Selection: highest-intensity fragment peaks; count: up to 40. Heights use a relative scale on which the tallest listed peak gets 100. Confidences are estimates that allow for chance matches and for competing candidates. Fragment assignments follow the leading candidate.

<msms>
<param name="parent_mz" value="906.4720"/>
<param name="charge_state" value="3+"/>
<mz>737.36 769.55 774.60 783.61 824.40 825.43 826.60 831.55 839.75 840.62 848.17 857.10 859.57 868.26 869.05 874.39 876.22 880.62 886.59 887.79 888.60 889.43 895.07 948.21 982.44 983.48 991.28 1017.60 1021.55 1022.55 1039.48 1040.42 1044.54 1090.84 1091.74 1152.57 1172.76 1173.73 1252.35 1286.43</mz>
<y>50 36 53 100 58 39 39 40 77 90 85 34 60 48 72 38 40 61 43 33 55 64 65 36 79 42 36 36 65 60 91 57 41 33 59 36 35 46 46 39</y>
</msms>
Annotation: y6 at 737.36, b15^2 at 783.61, y7 at 824.40, y7+i at 825.43, y9 at 982.44, y9+i at 983.48, b20^2 at 991.28, y10 at 1039.48, y10+i at 1040.42, y11 at 1152.57, b23^2 at 1172.76, y24^2 at 1252.35
Best match: TLGTAAC[Carbamidomethyl]PPYHLAIVIGGTSAEYNLK, 90%
Backbone bonds with an ion: 7 of 25; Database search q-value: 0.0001; Residues whose order the peaks leave open: T1-L2, G3-V15, G18-T19, A21-Y23, N24-K26

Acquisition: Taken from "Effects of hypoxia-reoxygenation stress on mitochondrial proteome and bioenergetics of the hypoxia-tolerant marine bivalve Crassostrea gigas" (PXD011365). The biological source of the sample is Magallana gigas. Conditions of this sample: material: gill mitochondria; extract: phosphoprotein-enriched mitochondrial proteins. The protein sample was treated with trypsin for digestion. Expect fragment mass errors of up to 0.5 m/z.